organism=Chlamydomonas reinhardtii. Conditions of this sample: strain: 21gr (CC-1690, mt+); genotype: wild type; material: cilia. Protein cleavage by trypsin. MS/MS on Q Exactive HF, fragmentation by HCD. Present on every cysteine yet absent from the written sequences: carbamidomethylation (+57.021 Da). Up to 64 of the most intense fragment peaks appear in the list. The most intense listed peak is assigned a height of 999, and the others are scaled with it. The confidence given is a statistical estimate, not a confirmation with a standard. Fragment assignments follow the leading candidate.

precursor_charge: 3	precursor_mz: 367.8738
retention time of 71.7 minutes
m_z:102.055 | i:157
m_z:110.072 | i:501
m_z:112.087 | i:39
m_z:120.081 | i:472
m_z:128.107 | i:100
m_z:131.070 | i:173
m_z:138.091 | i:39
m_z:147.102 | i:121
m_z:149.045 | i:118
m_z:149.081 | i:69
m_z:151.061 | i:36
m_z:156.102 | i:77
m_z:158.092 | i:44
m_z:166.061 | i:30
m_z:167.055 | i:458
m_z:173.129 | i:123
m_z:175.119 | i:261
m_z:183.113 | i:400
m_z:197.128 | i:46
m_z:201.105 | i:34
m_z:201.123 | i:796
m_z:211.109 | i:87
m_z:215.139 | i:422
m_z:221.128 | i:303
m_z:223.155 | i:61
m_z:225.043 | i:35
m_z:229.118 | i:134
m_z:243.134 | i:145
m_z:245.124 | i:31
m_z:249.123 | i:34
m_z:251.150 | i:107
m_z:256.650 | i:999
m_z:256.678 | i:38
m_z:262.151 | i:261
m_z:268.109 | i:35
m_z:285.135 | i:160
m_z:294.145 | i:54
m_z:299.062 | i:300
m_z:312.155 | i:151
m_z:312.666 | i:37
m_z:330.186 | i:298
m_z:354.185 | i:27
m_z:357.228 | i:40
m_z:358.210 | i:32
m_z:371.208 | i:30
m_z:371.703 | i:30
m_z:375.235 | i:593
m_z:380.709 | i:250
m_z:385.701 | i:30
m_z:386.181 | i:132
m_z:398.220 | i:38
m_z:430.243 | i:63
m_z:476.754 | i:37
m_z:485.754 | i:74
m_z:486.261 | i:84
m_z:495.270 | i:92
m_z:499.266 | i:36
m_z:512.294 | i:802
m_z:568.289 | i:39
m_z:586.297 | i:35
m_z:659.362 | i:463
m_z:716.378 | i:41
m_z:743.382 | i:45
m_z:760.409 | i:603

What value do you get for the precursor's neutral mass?
It comes to 1100.600 Da, via (m/z − 1.00728) × 3.

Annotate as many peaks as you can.
  175.119 y1
  262.151 y2
  375.235 y3
  512.294 y4
  256.650 y4²⁺
  659.362 y5
  330.186 y5²⁺
  760.409 y6
  380.709 y6²⁺
  430.243 y7²⁺
  243.134 b2
  158.092 y1-NH3
  245.124 y2-NH3
  357.228 y3-H2O
  358.210 y3-NH3
  495.270 y4-NH3
  743.382 y6-NH3
  371.703 y6-H2O²⁺
  485.754 y8-H2O²⁺
  215.139 a2
  173.129 int VT-CO
  183.113 int VT-H2O
  201.123 int VT
  211.109 int EV-H2O
  221.128 int TF-CO
  223.155 int HL-CO
  229.118 int EV
  249.123 int TF
  251.150 int HL
  285.135 int FH
  386.181 int TFH
  398.220 int FHL
  499.266 int TFHL
  102.055 imm E
  110.072 imm H
  112.087 imm R-NH3
  120.081 imm F
  486.261 y8-H2O²⁺ isotope

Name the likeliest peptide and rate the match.
1. IEVTFHLSR: 0.99